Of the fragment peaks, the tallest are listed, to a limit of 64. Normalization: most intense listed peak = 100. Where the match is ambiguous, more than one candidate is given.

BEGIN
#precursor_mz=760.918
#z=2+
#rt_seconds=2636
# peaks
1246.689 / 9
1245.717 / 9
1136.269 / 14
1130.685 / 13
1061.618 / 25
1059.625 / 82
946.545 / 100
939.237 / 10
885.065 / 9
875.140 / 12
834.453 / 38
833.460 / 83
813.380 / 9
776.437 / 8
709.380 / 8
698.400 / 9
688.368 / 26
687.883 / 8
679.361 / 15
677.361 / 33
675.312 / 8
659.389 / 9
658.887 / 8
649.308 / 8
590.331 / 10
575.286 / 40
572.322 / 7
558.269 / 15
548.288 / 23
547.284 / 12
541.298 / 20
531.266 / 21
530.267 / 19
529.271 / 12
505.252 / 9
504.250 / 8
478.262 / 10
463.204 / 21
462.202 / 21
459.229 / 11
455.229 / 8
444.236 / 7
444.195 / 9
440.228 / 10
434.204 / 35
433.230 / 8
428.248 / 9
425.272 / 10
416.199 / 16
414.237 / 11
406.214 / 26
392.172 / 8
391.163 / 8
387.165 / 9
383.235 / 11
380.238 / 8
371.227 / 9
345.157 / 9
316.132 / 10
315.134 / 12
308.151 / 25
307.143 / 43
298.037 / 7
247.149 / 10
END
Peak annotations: 307.143 -> y2 +C(cam)K, 406.214 -> y3 +V, 590.331 -> y5 +LA, 677.361 -> y6 +S, 776.437 -> y7 +V, 833.460 -> y8 +G, 946.545 -> y9 +L, 1059.625 -> y10 +I, 391.163 -> b4, 462.202 -> b5 +A, 575.286 -> b6 +I, 688.368 -> b7 +L, 444.195 -> b5-H2O, 434.204 -> a5, 315.134 -> internal-GAN(deam)A
Ranked matches:
* FGAN(deam)AILGVSLAVC(cam)K (confidence 85%)
* other (confidence 15%)
PTMs: deamidation on N4 and carbamidomethylation on C14
Formula: C68H113N17O20S
Theoretical neutral mass: 1519.8069 Da
Matched intensity: 47%
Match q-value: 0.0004
Observed mass: 1519.821 Da

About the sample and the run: Taxonomy: Ovis aries. Digested with trypsin. Measured on timsTOF Pro.